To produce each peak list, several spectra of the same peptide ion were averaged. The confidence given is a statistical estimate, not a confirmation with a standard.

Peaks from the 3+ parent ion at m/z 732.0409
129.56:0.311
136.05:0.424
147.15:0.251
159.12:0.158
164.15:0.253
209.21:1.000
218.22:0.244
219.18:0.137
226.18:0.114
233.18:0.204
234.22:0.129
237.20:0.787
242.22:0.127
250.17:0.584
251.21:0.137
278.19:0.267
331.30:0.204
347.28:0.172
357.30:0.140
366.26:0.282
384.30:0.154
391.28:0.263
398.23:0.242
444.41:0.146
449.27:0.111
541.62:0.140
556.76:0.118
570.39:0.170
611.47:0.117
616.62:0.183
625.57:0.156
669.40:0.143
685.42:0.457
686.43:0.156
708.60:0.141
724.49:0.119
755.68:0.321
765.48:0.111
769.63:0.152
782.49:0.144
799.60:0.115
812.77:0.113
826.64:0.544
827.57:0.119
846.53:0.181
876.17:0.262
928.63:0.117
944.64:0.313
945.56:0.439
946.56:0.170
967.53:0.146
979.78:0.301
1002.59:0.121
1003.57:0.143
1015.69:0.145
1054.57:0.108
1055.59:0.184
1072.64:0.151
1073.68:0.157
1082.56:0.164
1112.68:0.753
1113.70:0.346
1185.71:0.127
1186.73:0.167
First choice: HVFWDPYHPSEAANVLLAK
Estimated probability: 99%
Competing matches: nothing close
Mods: none
Molecular formula: C104H148N26O27
Theoretical neutral mass: 2193.1007 Da
Share of listed intensity explained: 59%
Assignments: 136.05: imm Y, 147.15: y1, 159.12: imm W, 209.21: a2, 218.22: y2, 237.20: b2, 331.30: y3, 366.26: b3-H2O, 384.30: b3, 444.41: y4, 556.76: y11²⁺, 570.39: b4, 625.57: y12²⁺, 685.42: b5, 686.43: b5 isotope, 755.68: y14²⁺, 769.63: b13²⁺, 782.49: b6 or y8-NH3, 799.60: y8, 826.64: b14²⁺, 876.17: b15²⁺, 928.63: y9, 945.56: b7, 946.56: b7 isotope, 979.78: y17²⁺, 1015.69: y10, 1054.57: a8, 1082.56: b8, 1112.68: y11, 1113.70: y11 isotope

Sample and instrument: The sample is from Zea mays. Fragmentation | HCD. Fragments were measured at unit resolution, so match them within 0.5 m/z.